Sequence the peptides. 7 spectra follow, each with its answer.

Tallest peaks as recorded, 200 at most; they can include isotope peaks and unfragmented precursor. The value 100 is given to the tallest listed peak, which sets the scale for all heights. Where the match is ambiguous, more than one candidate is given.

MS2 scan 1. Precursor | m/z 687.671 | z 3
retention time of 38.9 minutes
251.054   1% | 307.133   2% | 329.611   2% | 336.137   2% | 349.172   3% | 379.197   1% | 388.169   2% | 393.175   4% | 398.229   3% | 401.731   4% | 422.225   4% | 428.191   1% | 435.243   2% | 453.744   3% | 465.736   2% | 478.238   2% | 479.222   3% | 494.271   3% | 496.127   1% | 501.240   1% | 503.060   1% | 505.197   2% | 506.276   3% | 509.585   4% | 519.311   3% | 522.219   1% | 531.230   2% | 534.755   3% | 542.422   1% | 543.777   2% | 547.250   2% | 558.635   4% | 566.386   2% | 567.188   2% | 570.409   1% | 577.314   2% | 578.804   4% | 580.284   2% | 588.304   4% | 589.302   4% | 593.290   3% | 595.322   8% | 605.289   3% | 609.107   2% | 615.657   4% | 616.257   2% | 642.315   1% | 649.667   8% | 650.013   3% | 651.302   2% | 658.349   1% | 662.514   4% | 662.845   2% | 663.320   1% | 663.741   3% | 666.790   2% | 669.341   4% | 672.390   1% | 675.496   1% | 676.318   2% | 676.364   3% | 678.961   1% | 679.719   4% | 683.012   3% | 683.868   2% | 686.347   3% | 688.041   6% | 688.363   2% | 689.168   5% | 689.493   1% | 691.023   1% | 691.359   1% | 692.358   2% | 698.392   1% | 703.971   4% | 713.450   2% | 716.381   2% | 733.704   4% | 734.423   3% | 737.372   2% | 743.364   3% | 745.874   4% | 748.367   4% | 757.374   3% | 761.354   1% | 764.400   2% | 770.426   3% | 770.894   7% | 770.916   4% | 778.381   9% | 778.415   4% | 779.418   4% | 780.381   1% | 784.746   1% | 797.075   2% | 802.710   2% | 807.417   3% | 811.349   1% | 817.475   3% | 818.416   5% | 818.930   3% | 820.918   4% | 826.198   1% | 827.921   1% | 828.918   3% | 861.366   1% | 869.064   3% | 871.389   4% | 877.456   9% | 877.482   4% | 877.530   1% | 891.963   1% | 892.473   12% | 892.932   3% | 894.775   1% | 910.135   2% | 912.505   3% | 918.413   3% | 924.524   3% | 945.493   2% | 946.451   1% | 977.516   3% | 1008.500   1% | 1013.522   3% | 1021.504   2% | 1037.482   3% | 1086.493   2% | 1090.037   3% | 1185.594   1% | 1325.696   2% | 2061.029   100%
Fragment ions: 393.175 -> y3 +DMK, 506.276 -> y4 +L, 577.314 -> y5 +A, 778.381 -> y7 +SN, 877.456 -> y8 +V, 827.921 -> y15 2+, 891.963 -> y16 2+ +K, 522.219 -> b4, 479.222 -> b8 2+, 642.315 -> b11 2+ +QVV, 761.354 -> y7-NH3, 543.777 -> y10-H2O 2+, 669.341 -> y12-NH3 2+, 505.197 -> b4-NH3, 379.197 -> a3
Proposed peptide: DYKDGKYSQVVSNALDMK (prob. 0.90)

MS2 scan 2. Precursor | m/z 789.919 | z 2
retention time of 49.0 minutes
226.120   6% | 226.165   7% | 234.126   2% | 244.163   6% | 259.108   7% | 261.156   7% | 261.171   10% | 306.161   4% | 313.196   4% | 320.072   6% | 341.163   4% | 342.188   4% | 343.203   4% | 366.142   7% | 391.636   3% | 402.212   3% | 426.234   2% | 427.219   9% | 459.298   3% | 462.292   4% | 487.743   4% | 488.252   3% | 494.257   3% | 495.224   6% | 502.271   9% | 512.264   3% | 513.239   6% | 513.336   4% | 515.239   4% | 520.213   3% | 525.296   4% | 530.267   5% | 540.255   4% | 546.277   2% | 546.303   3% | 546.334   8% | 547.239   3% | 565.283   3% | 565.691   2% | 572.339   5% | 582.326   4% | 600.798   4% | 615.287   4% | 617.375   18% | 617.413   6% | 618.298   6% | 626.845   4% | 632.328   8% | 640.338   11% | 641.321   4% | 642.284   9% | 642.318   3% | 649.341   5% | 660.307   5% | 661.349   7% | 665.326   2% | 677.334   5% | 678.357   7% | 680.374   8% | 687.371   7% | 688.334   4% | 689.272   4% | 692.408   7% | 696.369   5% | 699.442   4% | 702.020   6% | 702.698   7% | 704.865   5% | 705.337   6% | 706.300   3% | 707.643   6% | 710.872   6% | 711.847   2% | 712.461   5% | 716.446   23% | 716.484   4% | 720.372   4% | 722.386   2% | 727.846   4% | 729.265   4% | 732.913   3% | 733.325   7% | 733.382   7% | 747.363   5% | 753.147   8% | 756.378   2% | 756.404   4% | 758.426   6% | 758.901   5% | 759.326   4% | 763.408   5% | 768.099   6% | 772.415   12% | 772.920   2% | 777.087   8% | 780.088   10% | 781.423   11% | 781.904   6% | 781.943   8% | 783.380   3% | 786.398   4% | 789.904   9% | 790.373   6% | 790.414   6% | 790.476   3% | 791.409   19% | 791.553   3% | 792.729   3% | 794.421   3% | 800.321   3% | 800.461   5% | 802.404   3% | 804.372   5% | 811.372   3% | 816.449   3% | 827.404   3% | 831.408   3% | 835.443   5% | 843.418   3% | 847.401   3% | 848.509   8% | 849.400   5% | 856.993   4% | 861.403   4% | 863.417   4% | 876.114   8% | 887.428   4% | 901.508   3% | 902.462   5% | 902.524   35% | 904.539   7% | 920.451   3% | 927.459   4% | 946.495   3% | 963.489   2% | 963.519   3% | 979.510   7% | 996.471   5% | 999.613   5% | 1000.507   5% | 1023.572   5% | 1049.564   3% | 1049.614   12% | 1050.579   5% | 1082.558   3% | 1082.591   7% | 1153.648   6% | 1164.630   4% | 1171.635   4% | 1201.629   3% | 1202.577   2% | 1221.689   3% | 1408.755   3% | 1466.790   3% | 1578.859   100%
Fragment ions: 261.156 -> y2 +NK, 459.298 -> y4 +VV, 546.334 -> y5 +S, 617.375 -> y6 +A, 716.446 -> y7 +V, 902.524 -> y8 +W, 525.296 -> y9 2+ +F, 582.326 -> y10 2+ +N, 661.349 -> y12 2+ +TG, 1408.755 -> y13 +S, 704.865 -> y13 2+, 733.382 -> y14 2+ +G, 530.267 -> b6, 677.334 -> b7 +F, 863.417 -> b8 +W, 343.203 -> y3-NH3, 696.369 -> y13-NH3 2+, 513.239 -> b6-NH3, 660.307 -> b7-NH3, 1201.629 -> b12-H2O, 1202.577 -> b12-NH3, 502.271 -> a6, 649.341 -> a7, 781.423 -> prec-NH3 2+
Proposed peptide: IGSTGNFWVASVVNK (prob. 0.90)

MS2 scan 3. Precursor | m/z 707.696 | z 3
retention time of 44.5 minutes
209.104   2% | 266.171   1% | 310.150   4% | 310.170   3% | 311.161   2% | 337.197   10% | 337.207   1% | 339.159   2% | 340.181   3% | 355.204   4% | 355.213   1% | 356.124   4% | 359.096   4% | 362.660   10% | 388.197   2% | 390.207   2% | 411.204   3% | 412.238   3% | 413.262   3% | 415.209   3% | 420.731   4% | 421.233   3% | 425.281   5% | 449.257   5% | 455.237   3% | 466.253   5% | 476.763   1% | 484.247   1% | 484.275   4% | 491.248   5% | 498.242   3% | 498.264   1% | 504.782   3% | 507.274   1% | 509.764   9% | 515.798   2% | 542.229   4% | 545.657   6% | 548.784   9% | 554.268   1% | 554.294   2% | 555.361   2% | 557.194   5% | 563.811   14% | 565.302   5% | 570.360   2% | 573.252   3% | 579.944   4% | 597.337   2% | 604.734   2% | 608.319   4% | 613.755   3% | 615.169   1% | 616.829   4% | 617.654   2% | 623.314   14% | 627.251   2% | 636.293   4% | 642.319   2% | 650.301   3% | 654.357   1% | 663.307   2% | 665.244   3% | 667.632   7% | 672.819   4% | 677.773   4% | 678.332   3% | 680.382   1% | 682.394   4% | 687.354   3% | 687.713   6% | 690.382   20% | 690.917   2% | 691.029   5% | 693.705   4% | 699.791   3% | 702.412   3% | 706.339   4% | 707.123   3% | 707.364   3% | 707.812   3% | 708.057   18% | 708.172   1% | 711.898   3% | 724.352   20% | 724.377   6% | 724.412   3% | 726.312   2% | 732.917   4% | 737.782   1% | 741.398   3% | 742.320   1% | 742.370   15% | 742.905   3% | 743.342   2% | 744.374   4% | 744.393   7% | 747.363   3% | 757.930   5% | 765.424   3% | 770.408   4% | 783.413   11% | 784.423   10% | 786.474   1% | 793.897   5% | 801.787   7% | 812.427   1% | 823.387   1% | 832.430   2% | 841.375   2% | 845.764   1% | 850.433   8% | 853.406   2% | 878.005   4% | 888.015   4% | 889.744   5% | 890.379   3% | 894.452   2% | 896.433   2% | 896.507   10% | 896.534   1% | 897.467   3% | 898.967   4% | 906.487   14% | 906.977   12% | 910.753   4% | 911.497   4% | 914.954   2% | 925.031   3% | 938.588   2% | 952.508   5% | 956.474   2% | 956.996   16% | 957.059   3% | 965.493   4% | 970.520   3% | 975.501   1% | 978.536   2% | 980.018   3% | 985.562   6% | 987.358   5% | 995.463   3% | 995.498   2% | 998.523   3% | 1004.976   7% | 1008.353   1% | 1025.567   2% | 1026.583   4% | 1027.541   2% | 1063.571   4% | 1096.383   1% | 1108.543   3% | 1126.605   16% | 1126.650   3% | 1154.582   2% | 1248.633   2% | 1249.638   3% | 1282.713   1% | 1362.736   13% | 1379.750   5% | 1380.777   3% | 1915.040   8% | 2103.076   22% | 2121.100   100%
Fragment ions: 783.413 -> y6, 896.507 -> y7 +I, 1126.605 -> y9 +TE, 563.811 -> y9 2+, 1379.750 -> y12 +PGV, 690.382 -> y12 2+, 906.487 -> y16 2+, 956.996 -> y17 2+ +T, 209.104 -> b2 +HA, 310.150 -> b3 +T, 554.268 -> b5 +PF, 742.370 -> b7 +ST, 896.433 -> b9 +PG, 995.498 -> b10 +V, 498.242 -> b10 2+, 548.784 -> b11 2+ +T, 1362.736 -> y12-NH3, 897.467 -> y16-H2O 2+, 724.352 -> b7-H2O, 411.204 -> b8-H2O 2+, 965.493 -> b18-NH3 2+, 2121.100 -> prec, 784.423 -> y6 iso1
Proposed peptide: HATPFSTPGVTEITEQLHR (prob. 0.90)

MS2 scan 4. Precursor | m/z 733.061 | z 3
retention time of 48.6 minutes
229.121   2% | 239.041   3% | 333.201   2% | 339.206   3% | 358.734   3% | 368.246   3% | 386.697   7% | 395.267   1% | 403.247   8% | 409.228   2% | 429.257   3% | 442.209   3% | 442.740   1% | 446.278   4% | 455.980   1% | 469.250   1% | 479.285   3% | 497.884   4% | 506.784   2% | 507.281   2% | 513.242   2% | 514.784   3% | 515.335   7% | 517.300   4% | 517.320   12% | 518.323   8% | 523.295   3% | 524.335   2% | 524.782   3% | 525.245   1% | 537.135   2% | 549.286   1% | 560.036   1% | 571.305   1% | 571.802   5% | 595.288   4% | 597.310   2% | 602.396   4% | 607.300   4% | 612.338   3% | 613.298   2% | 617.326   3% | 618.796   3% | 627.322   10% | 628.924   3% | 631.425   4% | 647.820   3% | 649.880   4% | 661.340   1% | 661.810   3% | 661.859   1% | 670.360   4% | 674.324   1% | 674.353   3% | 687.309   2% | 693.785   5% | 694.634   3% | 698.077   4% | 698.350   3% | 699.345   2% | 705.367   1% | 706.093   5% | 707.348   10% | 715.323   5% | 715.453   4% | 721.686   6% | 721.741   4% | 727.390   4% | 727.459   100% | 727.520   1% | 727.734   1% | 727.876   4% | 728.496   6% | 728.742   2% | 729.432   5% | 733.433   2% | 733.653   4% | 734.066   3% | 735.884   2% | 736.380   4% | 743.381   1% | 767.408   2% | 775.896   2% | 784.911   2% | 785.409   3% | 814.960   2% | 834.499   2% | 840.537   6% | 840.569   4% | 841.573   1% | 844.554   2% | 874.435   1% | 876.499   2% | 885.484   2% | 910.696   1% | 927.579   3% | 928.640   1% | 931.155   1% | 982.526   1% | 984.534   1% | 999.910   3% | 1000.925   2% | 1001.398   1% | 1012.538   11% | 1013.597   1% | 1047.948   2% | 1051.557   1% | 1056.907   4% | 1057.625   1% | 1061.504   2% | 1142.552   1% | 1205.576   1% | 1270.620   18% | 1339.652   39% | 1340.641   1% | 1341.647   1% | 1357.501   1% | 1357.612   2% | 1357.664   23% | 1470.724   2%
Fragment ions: 446.278 -> y4, 517.300 -> y5 +A, 727.459 -> y7 +PI, 840.537 -> y8 +I, 927.579 -> y9 +S, 674.324 -> b6, 442.740 -> b8 2+ +PI, 1012.538 -> b9 +Q, 1270.620 -> b11 +EE, 1357.664 -> b12 +S, 1470.724 -> b13 +I, 735.884 -> b13 2+, 429.257 -> y4-NH3, 1339.652 -> b12-H2O, 775.896 -> b14-NH3 2+, 984.534 -> a9, 727.390 -> prec-NH3 3+, 339.206 -> PIQ internal, 395.267 -> IPIA internal, 523.295 -> PSPIQ internal, 736.380 -> b13 2+ iso1
Proposed peptide: GFERPSPIQEESIPIALTGR (prob. 0.90)

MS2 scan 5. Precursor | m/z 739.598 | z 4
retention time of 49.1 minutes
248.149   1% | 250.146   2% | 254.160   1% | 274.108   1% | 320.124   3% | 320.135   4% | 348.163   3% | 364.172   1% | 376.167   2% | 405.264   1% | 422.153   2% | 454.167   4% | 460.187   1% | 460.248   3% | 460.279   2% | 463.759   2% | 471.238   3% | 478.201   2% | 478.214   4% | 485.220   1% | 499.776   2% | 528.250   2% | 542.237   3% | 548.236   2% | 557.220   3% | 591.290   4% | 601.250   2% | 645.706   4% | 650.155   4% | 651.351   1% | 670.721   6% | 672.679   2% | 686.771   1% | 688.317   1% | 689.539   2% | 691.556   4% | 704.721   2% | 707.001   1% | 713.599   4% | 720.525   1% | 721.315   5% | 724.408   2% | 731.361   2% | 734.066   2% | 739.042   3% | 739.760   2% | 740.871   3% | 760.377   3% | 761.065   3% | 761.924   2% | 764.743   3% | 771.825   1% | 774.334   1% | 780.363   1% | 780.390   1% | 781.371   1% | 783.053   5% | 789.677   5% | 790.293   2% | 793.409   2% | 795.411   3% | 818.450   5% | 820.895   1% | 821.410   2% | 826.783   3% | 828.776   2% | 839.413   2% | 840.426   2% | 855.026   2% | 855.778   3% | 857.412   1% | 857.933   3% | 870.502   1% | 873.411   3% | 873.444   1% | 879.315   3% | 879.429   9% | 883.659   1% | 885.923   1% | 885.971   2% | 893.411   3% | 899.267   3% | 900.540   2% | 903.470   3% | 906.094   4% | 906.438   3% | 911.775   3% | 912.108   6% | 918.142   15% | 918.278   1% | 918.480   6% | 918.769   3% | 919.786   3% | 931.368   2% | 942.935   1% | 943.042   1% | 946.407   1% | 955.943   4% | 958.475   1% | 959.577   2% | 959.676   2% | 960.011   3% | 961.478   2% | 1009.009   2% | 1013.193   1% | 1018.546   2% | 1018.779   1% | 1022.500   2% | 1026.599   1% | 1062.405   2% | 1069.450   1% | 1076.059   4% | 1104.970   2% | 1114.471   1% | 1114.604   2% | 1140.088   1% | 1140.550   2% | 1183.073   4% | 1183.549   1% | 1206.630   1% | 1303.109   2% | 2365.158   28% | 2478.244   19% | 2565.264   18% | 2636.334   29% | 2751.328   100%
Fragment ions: 780.363 -> y7, 839.413 -> y14 2+, 903.470 -> y15 2+ +K, 2365.158 -> y20, 1183.073 -> y20 2+, 2478.244 -> y21 +L, 2565.264 -> y22 +S, 2636.334 -> y23 +A, 879.429 -> y23 3+, 2751.328 -> y24 +D, 320.124 -> b3 +GFD, 478.201 -> b5 +AS, 591.290 -> b6 +L, 1009.009 -> y17-NH3 2+, 460.187 -> b5-H2O, 688.317 -> b13-NH3 2+, 873.444 -> b16-NH3 2+, 274.108 -> DAS internal
Proposed peptide: GFDASLSEDDIKNTLREHFSSC(+57.02)GEIK (prob. 0.90)

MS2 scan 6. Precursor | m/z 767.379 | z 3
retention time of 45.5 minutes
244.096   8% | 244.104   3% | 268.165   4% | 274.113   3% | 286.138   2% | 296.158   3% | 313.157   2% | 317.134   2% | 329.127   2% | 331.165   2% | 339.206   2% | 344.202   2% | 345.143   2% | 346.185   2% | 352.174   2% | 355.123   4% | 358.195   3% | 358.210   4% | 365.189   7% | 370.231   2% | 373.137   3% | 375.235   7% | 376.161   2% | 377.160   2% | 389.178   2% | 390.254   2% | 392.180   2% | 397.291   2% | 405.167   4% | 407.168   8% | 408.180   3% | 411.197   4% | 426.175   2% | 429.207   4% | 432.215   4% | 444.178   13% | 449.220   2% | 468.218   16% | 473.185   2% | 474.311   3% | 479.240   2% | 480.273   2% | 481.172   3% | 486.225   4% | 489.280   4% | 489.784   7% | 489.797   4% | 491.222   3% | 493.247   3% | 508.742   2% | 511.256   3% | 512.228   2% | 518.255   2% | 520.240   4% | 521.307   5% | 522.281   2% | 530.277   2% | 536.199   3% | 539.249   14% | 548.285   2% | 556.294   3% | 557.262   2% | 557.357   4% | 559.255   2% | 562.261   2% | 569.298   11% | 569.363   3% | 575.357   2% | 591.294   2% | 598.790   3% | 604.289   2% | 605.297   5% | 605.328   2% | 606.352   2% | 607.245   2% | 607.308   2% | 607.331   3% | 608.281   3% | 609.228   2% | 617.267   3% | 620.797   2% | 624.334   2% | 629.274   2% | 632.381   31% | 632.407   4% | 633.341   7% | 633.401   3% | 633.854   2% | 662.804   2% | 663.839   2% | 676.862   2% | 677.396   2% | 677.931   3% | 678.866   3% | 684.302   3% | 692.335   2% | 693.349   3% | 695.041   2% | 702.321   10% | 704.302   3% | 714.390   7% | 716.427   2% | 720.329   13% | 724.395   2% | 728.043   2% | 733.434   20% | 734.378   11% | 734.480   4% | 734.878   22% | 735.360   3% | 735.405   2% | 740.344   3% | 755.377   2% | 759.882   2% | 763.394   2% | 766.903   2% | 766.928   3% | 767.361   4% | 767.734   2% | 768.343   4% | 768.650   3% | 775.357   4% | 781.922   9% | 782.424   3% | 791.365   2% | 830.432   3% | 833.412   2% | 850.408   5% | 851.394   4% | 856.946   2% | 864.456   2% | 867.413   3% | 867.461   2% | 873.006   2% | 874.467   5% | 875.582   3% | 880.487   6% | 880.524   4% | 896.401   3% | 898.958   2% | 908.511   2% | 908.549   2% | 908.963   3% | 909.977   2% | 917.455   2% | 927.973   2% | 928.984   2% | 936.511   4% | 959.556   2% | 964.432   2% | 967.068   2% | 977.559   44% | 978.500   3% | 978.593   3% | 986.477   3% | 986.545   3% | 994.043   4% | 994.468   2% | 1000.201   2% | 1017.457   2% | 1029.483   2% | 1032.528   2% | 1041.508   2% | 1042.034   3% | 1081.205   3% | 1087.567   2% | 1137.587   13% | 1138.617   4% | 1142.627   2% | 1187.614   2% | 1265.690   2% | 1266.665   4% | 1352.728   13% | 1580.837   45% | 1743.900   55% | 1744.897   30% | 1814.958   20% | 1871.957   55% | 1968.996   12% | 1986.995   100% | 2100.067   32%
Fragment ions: 375.235 -> y3 +SIR, 474.311 -> y4 +V, 575.357 -> y5 +T, 632.381 -> y6 +G, 733.434 -> y7 +T, 880.487 -> y8 +F, 977.559 -> y9 +P, 489.280 -> y9 2+, 1137.587 -> y10 +C(+57.02), 569.298 -> y10 2+, 1265.690 -> y11 +K, 633.341 -> y11 2+, 1352.728 -> y12 +S, 676.862 -> y12 2+, 734.378 -> y13 2+ +D, 1580.837 -> y14 +I, 1743.900 -> y15 +Y, 1814.958 -> y16 +A, 1871.957 -> y17 +G, 1986.995 -> y18 +D, 2100.067 -> y19 +I, 429.207 -> b4, 486.225 -> b5 +G, 557.262 -> b6 +A, 720.329 -> b7 +Y, 833.412 -> b8 +I, 358.210 -> y3-NH3, 557.357 -> y5-H2O, 959.556 -> y9-H2O, 480.273 -> y9-H2O 2+, 624.334 -> y11-H2O 2+, 781.922 -> y14-H2O 2+, 898.958 -> y16-H2O 2+, 927.973 -> y17-NH3 2+, 1968.996 -> y18-H2O, 1042.034 -> y19-NH3 2+, 411.197 -> b4-H2O, 468.218 -> b5-H2O, 539.249 -> b6-H2O, 702.321 -> b7-H2O, 1017.457 -> b10-H2O, 775.357 -> b14-H2O 2+, 692.335 -> a7, 244.096 -> DGA internal, 313.157 -> DSK-H2O internal, 331.165 -> DSK internal, 405.167 -> C(+57.02)PF internal, 782.424 -> y14-H2O 2+ iso1, 1744.897 -> y15 iso1
Proposed peptide: EAIDGAYIDSKC(+57.02)PFTGTVSIR (prob. 0.99)

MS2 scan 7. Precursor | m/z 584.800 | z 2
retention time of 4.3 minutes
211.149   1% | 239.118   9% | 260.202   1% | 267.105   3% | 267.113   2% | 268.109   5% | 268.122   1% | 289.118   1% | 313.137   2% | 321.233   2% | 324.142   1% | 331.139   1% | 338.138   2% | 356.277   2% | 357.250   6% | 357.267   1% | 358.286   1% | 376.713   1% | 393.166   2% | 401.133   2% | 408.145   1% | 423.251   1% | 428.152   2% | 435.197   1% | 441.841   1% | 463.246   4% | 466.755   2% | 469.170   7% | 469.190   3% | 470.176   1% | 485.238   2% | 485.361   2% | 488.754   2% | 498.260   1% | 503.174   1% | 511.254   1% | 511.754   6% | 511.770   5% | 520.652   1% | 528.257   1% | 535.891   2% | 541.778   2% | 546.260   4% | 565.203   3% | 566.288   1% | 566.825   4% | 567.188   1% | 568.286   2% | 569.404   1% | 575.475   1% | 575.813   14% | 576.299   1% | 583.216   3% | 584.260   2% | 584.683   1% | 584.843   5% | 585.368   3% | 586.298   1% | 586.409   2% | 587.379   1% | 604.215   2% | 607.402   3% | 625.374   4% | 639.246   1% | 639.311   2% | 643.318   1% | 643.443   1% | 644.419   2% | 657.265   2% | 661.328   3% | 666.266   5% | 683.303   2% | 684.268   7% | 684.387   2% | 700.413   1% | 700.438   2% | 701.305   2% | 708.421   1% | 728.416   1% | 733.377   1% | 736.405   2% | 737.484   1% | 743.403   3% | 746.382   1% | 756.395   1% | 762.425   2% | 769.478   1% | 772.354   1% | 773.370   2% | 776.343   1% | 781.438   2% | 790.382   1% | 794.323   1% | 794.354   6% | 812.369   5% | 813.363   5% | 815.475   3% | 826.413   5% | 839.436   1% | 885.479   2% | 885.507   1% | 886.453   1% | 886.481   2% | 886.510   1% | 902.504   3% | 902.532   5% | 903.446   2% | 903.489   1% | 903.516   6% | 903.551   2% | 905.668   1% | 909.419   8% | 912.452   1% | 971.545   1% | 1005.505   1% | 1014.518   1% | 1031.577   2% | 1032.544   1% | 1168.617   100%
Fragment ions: 260.202 -> y2 +LK, 357.250 -> y3 +P, 586.409 -> y5 +TK, 700.438 -> y7 +GG, 815.475 -> y8 +D, 902.504 -> y9 +S, 267.105 -> b2 +HE, 469.170 -> b4 +SD, 684.268 -> b7 +GGT, 812.369 -> b8 +K, 909.419 -> b9 +P, 511.754 -> b10 2+ +L, 885.479 -> y9-NH3, 1014.518 -> y10-NH3, 565.203 -> b6-H2O, 666.266 -> b7-H2O, 794.354 -> b8-H2O, 239.118 -> a2, 575.813 -> prec-H2O 2+, 576.299 -> prec-NH3 2+, 470.176 -> b4 iso1
Proposed peptide: HESDGGTKPLK (prob. 0.99)

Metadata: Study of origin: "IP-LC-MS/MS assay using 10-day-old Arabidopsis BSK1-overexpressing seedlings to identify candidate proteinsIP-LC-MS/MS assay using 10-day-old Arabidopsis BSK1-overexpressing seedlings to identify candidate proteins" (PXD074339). This one is from Arabidopsis thaliana. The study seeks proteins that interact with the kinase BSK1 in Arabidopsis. Seedling proteins extracted in sucrose/Tris buffer, anti-GFP magnetic bead immunoprecipitation, DTT reduction, iodoacetamide alkylation, trypsin digestion; Easy-nLC 1200 coupled to timsTOF Pro LC-MS/MS. Conditions of this sample: material: seedlings; time: 10 days; extract: anti-GFP immunoprecipitation. Enzyme used for proteolysis: trypsin. The measurements used timsTOF Pro as the mass spectrometer and CID for fragmentation.